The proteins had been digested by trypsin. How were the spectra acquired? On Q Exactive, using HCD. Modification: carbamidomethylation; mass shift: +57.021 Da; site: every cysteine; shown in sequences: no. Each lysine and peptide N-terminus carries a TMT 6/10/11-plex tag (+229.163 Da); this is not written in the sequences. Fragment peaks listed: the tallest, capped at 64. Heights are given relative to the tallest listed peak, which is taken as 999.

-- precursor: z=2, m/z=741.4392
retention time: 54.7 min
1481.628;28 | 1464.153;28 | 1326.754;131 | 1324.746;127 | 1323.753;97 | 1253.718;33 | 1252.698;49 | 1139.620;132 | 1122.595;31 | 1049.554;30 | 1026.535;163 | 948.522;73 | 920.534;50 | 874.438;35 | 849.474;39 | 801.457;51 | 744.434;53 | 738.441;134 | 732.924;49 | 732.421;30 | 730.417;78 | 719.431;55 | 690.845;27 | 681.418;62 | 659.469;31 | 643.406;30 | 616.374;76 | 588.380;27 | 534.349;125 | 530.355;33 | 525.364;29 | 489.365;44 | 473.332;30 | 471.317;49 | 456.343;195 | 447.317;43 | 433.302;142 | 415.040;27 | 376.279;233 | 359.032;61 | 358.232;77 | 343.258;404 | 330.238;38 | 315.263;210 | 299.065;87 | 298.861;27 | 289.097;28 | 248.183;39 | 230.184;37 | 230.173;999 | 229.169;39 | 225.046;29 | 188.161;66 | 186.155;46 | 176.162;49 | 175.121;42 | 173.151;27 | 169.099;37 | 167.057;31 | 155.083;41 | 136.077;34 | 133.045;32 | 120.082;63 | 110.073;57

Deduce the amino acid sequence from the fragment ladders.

The precursor ion at m/z 741.4392 carries charge 2+, so its neutral mass is 1480.864 Da.

y series, reading in from the C-terminus, initial value water plus a proton (19.018):
y1 376.279: +357.261 = K(+229.16)
y2 433.302: +57.023 = G
y3 534.349: +101.047 = T
y4 681.418: +147.069 = F
y5 738.441: +57.023 = G
y7 1026.535: +288.094 = perhaps C(+57.02) + Q (order unknown)
y8 1139.620: +113.085 = L/I
From the end of the y ladder to the whole peptide (MH+): 342.25 = L/I with the terminal +229.16

b ladder (N-terminus first), start = proton (1.007):
b1 343.258: +342.251 = L/I with the terminal +229.16
b2 456.343: +113.085 = L/I
b3 616.374: +160.031 = C(+57.02)
b4 744.434: +128.060 = Q
b5 801.457: +57.023 = G
b6 948.522: +147.065 = F
Subtract the last b ion from the whole peptide (MH+, less water): 515.34 = an open gap

Peptide matched to the spectrum: IICQGFTGK, computed mass 1480.848 Da. The masses do not tell L from I, so that choice is not read from the ladders.

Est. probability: 99%
Explained peaks: y(1) (376.28) | y(2) (433.30) | y(3) (534.35) | y(4) (681.42) | y(5) (738.44) | y(7) (1026.54) | y(8) (1139.62) | b(1) (343.26) | b(2) (456.34) | b(3) (616.37) | b(4) (744.43) | b(5) (801.46) | b(6) (948.52) | y(6)-NH3 (849.47) | y(8)-NH3 (1122.60) | a(1) (315.26) | a(3) (588.38) | a(6) (920.53) | precursor-NH3++ (732.92) | CQ internal (289.10) | F immonium (120.08) | C(cam) immonium (133.05) | tag ion (230.17)